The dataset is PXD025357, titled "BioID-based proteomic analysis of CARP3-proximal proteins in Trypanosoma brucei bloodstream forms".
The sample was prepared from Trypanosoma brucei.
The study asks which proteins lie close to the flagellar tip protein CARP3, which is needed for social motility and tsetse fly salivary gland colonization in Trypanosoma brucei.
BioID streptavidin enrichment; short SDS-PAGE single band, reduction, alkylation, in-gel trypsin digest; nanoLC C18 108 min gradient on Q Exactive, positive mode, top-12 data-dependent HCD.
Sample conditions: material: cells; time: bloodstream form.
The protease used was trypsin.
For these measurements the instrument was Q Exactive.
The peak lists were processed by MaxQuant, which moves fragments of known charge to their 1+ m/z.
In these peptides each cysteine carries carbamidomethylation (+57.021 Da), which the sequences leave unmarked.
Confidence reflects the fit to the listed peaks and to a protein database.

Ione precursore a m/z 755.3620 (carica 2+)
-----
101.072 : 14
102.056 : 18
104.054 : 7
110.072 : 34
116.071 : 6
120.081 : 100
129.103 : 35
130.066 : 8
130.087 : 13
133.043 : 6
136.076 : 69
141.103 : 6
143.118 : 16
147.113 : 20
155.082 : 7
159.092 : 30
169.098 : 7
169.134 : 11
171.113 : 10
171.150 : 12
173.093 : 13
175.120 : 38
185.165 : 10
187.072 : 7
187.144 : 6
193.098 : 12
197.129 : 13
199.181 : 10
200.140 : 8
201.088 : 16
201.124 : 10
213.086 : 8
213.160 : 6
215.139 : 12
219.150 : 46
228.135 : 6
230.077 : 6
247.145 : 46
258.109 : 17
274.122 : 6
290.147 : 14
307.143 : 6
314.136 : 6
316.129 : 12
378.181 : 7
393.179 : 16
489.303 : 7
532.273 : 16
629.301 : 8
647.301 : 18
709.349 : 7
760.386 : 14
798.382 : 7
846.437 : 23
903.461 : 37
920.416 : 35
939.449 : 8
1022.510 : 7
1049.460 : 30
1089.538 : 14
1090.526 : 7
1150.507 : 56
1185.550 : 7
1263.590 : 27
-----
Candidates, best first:
1) VFLTECLDIEDR (fairly confident, 90%)
Precursor error: -5.7 ppm | Cleavages seen: 9 of 11 | From protein: Doublecortin domain-containing protein (Tb03.3K10.150, Q57V69) | Location: 130-141 | Precursor neutral mass: 1508.709 Da | Residues the ladder does not order: V1-F2, I9-E10
What each peak is:
-----
101.072 : 14 "none"
102.056 : 18 "immonium E"
104.054 : 7 "none"
110.072 : 34 "none"
116.071 : 6 "none"
120.081 : 100 "immonium F"
129.103 : 35 "none"
130.066 : 8 "none"
130.087 : 13 "none"
133.043 : 6 "immonium C(cam)"
136.076 : 69 "none"
141.103 : 6 "none"
143.118 : 16 "none"
147.113 : 20 "none"
155.082 : 7 "none"
159.092 : 30 "none"
169.098 : 7 "none"
169.134 : 11 "none"
171.113 : 10 "none"
171.150 : 12 "none"
173.093 : 13 "none"
175.120 : 38 "y1"
185.165 : 10 "none"
187.072 : 7 "none"
187.144 : 6 "int LT-CO"
193.098 : 12 "none"
197.129 : 13 "int LT-H2O"
199.181 : 10 "none"
200.140 : 8 "none"
201.088 : 16 "none"
201.124 : 10 "none"
213.086 : 8 "none"
213.160 : 6 "none"
215.139 : 12 "int LT"
219.150 : 46 "a2"
228.135 : 6 "none"
230.077 : 6 "none"
247.145 : 46 "b2"
258.109 : 17 "none"
274.122 : 6 "int CL"
290.147 : 14 "y2"
307.143 : 6 "none"
314.136 : 6 "none"
316.129 : 12 "none"
378.181 : 7 "none"
393.179 : 16 "none"
489.303 : 7 "none"
532.273 : 16 "y4"
629.301 : 8 "none"
647.301 : 18 "y5"
709.349 : 7 "none"
760.386 : 14 "y6"
798.382 : 7 "none"
846.437 : 23 "none"
903.461 : 37 "none"
920.416 : 35 "y7"
939.449 : 8 "none"
1022.510 : 7 "none"
1049.460 : 30 "y8"
1089.538 : 14 "none"
1090.526 : 7 "none"
1150.507 : 56 "y9"
1185.550 : 7 "none"
1263.590 : 27 "y10"
-----